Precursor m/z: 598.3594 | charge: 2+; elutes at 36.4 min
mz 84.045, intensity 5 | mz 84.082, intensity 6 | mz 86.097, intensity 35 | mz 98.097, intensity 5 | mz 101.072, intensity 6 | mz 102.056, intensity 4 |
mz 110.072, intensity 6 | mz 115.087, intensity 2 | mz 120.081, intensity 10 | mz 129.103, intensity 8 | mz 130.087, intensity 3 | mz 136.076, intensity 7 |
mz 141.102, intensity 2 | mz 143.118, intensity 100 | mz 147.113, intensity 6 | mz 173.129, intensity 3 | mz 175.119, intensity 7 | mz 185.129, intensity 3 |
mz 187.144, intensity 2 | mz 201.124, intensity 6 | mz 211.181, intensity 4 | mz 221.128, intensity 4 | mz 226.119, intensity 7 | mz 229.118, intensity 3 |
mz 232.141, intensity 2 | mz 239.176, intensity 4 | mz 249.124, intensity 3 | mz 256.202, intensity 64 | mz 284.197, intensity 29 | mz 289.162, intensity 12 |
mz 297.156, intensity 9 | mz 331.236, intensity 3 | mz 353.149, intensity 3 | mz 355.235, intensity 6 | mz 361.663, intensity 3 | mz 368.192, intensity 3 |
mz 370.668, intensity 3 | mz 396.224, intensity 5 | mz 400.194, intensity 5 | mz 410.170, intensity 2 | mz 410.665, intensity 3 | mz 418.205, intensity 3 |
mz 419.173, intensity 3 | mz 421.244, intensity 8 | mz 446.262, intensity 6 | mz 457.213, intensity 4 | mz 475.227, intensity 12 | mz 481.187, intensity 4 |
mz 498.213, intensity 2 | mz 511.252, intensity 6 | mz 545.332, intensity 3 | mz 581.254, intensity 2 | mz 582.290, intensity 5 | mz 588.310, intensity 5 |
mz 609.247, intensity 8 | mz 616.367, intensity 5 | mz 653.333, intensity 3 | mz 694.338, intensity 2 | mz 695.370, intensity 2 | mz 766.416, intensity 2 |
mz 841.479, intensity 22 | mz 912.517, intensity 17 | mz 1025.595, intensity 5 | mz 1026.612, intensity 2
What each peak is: 147.113 = y1; 331.236 = y3; 446.262 = y4; 545.332 = y5; 616.367 = y6; 841.479 = y8; 421.244 = y8(2+); 912.517 = y9; 1025.595 = y10; 284.197 = b2; 355.235 = b3; 129.103 = y1-18; 130.087 = y1-17; 143.118 = a1; 256.202 = a2; 185.129 = internal LA; 226.119 = internal PQ; 297.156 = internal APQ; 368.192 = internal APQA; 396.224 = internal PQAV; 511.252 = internal PQAVD; 582.290 = internal PQAVDA; 84.045 = immonium Q-17; 84.082 = immonium K-17; 86.097 = immonium L/I; 101.072 = immonium Q
Candidate: (cam)-ILAPQAVDALK
Estimated confidence: 85%
Mods: carbamidomethylation on the N-terminus
Theoretical neutral mass: 1194.6972 Da
Share of listed intensity explained: 70%
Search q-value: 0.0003
Protein match: Myosin heavy chain isoform L (Mhc, A0A1B1NJ80)
Position in protein: 731-741
Observed mass: 1194.704 Da
Residues whose order the peaks leave open: P4-Q5, A9-L10

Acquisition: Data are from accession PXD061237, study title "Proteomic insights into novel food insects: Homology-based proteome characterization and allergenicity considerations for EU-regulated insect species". Sample details: material: dried whole insect powder. Proteins were proteolysed with trypsin. Run on Q Exactive HF.